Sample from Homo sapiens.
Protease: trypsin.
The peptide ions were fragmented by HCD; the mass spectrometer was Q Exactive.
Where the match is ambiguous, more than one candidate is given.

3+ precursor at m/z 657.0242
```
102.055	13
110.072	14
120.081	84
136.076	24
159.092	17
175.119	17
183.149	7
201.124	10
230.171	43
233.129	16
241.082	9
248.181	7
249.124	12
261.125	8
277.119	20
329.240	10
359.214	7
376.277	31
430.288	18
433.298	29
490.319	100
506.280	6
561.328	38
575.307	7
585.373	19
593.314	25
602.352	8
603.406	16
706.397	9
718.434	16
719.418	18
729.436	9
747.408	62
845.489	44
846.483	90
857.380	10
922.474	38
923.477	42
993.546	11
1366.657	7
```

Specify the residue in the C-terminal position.
K (lysine).

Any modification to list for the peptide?
Yes: a TMT 6/10/11-plex tag on the N-terminus and a TMT 6/10/11-plex tag on K13.

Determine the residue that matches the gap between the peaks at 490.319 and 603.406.
The step is 113.087; leucine or isoleucine (L/I) has residue mass 113.084 and matches it.

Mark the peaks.
  376.28 y1+ +K(tmt)
  433.30 y2+ +G
  490.32 y3+ +G
  603.41 y4+ +I
  718.43 y5+ +D
  329.24 b1+ +(tmt)-V
  430.29 b2+ +T
  561.33 b3+ +M
  747.41 b4+ +W
  846.48 b5+ +V
  993.55 b6+ +F
  1366.66 b9+ +EED
  719.42 a4+
  249.12 internal FE-CO
  277.12 internal FE
  102.06 imm E
  120.08 imm F
  159.09 imm W
  230.17 tag ion

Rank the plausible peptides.
(tmt)-VTMWVFEEDIGGK(tmt) (99%)

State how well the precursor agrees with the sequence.
By calculation the m/z is 657.0217, which means an error of +3.8 ppm.

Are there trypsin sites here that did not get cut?
No missed sites.

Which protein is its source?
Glycerol-3-phosphate dehydrogenase [NAD(+)], cytoplasmic (GPD1, P21695), residues 36 to 48.

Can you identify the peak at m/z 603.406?
That peak, m/z 603.406, is y4+: the last 4 residues (IGGK), charge 1+.